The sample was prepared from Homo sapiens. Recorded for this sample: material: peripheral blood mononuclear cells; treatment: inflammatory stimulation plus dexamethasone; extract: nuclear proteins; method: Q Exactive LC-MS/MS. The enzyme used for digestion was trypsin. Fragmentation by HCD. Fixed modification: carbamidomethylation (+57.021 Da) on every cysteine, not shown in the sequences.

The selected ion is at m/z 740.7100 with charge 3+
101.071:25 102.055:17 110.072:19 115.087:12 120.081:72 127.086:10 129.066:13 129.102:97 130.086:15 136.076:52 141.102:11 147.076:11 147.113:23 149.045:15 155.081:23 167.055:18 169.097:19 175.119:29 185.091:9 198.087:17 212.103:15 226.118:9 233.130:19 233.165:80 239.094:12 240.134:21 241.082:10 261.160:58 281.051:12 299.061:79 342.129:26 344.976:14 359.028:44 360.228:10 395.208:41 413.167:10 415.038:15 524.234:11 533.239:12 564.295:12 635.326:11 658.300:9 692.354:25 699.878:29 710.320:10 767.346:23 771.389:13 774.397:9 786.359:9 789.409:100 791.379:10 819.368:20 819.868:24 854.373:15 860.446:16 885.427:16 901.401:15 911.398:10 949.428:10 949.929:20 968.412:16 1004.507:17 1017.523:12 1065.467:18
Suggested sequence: FLVAKAEEEQAGSAPGAGSTATK
Confidence in the match: 90%
Modified residues: none | Calculated mass: 2219.1070 Da | Precursor mass error: +0.5 ppm | From protein: Rho GTPase-activating protein 45 (ARHGAP45, Q92619)
Peak assignments: 101.071 [immonium Q], 102.055 [immonium E], 120.081 [immonium F], 129.102 [y1-H2O+], 130.086 [y1-NH3+], 147.113 [y1+], 226.118 [internal APG], 233.165 [a2+], 261.160 [b2+], 360.228 [b3+], 395.208 [y9++], 564.295 [y6+], 692.354 [y8+], 789.409 [y9+], 860.446 [y10+], 1004.507 [y12+], 1017.523 [b9+]